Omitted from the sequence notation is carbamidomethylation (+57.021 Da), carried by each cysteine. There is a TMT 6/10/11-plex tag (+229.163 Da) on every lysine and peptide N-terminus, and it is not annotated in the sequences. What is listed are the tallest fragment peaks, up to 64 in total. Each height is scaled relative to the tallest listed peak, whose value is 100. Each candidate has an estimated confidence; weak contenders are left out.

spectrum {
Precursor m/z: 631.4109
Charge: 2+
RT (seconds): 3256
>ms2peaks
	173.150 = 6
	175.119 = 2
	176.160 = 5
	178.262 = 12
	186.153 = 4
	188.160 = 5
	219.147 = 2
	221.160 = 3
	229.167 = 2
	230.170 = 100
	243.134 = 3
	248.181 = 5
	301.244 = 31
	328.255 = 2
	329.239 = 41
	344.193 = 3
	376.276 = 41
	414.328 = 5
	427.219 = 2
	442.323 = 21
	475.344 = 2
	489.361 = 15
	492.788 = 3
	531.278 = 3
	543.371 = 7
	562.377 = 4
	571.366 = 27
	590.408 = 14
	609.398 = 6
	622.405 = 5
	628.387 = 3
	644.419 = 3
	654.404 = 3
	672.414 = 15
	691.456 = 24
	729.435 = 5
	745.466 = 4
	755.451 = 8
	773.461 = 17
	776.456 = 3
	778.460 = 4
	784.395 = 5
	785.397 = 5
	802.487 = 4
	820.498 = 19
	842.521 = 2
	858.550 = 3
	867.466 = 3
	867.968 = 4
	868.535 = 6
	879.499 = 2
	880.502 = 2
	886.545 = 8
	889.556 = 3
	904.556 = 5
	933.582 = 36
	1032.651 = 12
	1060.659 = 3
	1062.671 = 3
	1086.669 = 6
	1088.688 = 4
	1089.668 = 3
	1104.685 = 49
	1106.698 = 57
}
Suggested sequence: VLETTLK
How sure: 99%
Mods: only the fixed ones; Elemental formula: C52[13C]8H106N10[15N]2O16; Theoretical neutral mass: 1260.8059 Da; Bonds covered: 6 of 6; Precursor neutral mass: 1260.807 Da
Fragment assignments: 230.170 is cleaved tag | 243.134 is internal LE | 301.244 is a1 | 329.239 is b1 | 376.276 is y1 | 414.328 is a2 | 442.323 is b2 | 489.361 is y2 | 543.371 is a3 | 571.366 is b3 | 590.408 is y3 | 622.405 is p-H2O²⁺ | 644.419 is a4 | 654.404 is b4-H2O | 672.414 is b4 | 691.456 is y4 | 745.466 is a5 | 755.451 is b5-H2O | 773.461 is b5 | 802.487 is y5-H2O | 820.498 is y5 | 858.550 is a6 | 868.535 is b6-H2O | 886.545 is b6 | 933.582 is y6

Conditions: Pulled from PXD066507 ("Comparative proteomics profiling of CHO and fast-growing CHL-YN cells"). The sample analysed here came from Cricetulus griseus. Experimental condition: tmt channels: CHO-K1-IgG cells, CHL-YN-IgG cells, lung tissue (triplicates); fraction: 12. Digest: trypsin. Instrument used: Orbitrap Fusion Lumos. Fragmentation used: HCD.